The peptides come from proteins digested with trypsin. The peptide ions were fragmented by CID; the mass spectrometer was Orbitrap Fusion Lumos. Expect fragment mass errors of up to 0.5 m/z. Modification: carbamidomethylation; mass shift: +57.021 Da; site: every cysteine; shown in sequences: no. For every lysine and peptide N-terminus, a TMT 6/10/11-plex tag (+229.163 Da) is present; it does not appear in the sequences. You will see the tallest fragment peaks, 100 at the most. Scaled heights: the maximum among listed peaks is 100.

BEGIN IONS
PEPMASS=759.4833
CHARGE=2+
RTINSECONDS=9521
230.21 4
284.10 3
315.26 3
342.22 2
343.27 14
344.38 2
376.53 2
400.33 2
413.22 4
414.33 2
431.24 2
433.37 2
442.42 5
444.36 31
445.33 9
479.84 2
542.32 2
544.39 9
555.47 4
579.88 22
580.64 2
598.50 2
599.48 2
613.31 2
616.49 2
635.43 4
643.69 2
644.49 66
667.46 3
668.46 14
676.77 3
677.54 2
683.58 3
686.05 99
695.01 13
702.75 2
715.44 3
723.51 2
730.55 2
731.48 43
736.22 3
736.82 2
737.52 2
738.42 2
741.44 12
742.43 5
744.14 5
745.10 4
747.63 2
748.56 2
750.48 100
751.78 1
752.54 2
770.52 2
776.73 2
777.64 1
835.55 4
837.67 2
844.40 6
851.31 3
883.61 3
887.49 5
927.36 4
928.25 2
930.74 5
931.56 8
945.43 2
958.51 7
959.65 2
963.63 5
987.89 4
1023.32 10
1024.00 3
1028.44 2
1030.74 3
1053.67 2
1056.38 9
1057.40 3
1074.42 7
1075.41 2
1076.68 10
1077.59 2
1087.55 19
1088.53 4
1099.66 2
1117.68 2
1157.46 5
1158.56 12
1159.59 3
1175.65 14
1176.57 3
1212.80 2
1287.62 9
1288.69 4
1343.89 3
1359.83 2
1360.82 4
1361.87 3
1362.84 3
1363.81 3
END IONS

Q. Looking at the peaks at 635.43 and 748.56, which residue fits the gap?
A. The observed gap, 113.13, agrees with the residue mass of leucine or isoleucine (L/I), 113.08.

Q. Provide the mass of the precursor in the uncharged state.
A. The calculation (m/z − 1.00728) × 2 returns 1516.952 Da.

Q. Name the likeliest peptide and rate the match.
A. LVLQSLFSLIR (prob. 0.99)

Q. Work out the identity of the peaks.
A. {"y5": 635.43, "y6": 748.56, "y7": 835.55, "y8": 963.63, "y9": 1076.68, "y10": 1175.65, "b1": 343.27, "b2": 442.42, "b3": 555.47, "b4": 683.58, "b5": 770.52, "b6": 883.61, "b7": 1030.74, "b10": 1343.89, "y6-17": 731.48, "y10-17": 1158.56, "b8-18": 1099.66, "b9-18": 1212.80, "a1": 315.26, "parent-18^2+": 750.48, "y9 isotope": 1077.59, "y10-17 isotope": 1159.59, "y10 isotope": 1176.57}

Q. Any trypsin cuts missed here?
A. No site was missed.